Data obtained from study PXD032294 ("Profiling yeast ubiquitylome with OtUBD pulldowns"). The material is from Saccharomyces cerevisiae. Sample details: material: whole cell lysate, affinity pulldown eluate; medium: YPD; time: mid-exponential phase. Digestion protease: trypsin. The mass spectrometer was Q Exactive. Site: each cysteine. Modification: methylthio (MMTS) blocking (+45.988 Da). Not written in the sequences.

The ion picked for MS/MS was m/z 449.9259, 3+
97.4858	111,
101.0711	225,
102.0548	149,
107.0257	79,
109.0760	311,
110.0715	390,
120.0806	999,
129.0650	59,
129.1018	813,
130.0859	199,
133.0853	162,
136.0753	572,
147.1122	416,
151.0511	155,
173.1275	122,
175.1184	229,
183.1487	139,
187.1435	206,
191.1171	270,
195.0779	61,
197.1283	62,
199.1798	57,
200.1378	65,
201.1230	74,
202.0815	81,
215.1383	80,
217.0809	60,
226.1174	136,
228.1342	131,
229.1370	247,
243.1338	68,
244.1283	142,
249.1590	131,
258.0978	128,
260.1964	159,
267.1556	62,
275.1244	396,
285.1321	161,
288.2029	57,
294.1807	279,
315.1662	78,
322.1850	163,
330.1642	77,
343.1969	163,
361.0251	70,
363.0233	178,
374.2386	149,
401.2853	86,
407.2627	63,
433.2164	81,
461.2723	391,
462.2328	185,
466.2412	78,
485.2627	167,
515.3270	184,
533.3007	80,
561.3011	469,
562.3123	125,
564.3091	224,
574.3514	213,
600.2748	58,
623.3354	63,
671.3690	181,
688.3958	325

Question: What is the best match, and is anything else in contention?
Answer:
  AFKDVVNLSNLK - 99%

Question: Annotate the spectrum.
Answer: 120.0806 (Imm-F), 129.1018 (y1-H2O), 130.0859 (y1-NH3), 147.1122 (y1), 191.1171 (a2), 260.1964 (y2), 315.1662 (internal-NLS), 343.1969 (internal-KDV), 374.2386 (y3), 461.2723 (y4), 462.2328 (b4), 561.3011 (b5), 574.3514 (y5), 671.3690 (y6-NH3), 688.3958 (y6)

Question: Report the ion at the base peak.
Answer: Ion: Imm-F. m/z: 120.0806. Corresponds to the immonium ion of phenylalanine.

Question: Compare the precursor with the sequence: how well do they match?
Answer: Error +0.1 ppm vs. calculated m/z 449.9259.

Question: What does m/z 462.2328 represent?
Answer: The peak at m/z 462.2328 belongs to b4, i.e. the first 4 residues (AFKD), charge 1+.

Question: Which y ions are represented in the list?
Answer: y1, y2, y3, y4, y5 and y6.